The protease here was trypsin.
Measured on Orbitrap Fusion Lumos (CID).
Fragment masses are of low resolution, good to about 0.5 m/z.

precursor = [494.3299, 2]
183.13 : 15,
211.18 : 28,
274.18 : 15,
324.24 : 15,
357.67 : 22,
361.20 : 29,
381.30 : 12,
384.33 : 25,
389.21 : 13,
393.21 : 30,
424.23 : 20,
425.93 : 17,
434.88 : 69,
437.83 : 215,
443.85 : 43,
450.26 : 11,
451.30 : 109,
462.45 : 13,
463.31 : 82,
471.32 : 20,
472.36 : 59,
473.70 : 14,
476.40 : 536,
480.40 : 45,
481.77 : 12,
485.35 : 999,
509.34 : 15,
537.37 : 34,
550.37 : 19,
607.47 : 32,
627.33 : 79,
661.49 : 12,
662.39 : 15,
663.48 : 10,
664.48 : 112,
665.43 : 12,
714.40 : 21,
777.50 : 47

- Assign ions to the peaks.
  451.30 (y1) | 550.37 (y2) | 607.47 (y3) | 664.48 (y4) | 777.50 (y5) | 437.83 (y6++) | 211.18 (b2) | 381.30 (b4) | 537.37 (b6) | 485.35 (p-H2O++) | 665.43 (y4 M+1)

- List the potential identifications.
  - IPIGGVK(tmtpro) [95%]

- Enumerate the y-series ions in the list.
  y1, y2, y3, y4, y5 and y6.

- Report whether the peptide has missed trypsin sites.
  Missed cleavages: none.